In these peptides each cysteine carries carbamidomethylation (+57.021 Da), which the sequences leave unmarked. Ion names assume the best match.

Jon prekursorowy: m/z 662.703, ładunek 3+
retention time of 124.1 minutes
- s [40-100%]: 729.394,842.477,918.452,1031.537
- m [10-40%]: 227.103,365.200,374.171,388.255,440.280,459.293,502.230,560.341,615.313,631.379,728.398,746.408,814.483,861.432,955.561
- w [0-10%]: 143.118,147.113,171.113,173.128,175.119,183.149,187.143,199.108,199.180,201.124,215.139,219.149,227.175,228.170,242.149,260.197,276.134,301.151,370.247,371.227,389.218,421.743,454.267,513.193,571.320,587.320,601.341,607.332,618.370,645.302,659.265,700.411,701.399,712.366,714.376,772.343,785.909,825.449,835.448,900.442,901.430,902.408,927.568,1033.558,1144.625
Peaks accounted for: 147.11 (y1 +K) | 260.20 (y2 +L) | 388.26 (y3 +Q) | 459.29 (y4 +A) | 560.34 (y5 +T) | 631.38 (y6 +A) | 746.41 (y7 +D) | 861.43 (y8 +D) | 918.45 (y9 +G) | 1031.54 (y10 +I) | 1144.63 (y11 +L) | 228.17 (b2 +KV) | 454.27 (b4 +PE) | 729.39 (b6 +FQ) | 365.20 (b6^2+) | 842.48 (b7 +L) | 421.74 (b7^2+) | 955.56 (b8 +L) | 370.25 (y3-18) | 371.23 (y3-17) | 728.40 (y7-18) | 900.44 (y9-18) | 901.43 (y9-17) | 712.37 (b6-17) | 825.45 (b7-17) | 701.40 (a6) | 814.48 (a7) | 927.57 (a8) | 143.12 (IG-28 internal) | 171.11 (IG internal) | 199.11 (PE-28 internal) | 199.18 (LL-28 internal) | 227.10 (PE internal) | 227.18 (LL internal) | 242.15 (QL internal) | 276.13 (FQ internal) | 301.15 (TAQ internal) | 374.17 (PEF internal) | 389.22 (FQL internal) | 502.23 (PEFQ internal) | 615.31 (PEFQL internal)
Match: KVPEFQLLIGDDATAQLK
Probability correct: 0.99
Other candidates: n/a
Modified residues: none | Monoisotopic mass: 1985.0833 Da | Explained intensity: 81% | Bond coverage: 14 of 17 | Source protein: Mannose-6-phosphate isomerase (Mpi, Q924M7) | Position in protein: 163-180 | Observed mass: 1985.087 Da | Order taken from the database: K1-V2, P3-E4, F5-Q6

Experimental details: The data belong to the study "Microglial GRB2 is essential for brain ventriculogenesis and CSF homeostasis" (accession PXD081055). Taxon: Mus musculus. Sample conditions: material: whole brain; genotype: microglia-specific Grb2 knockout (Cx3cr1-Cre Grb2 fl/fl); health: hydrocephalus. Proteolysis: trypsin. Which instrument and fragmentation? Q Exactive Plus and HCD.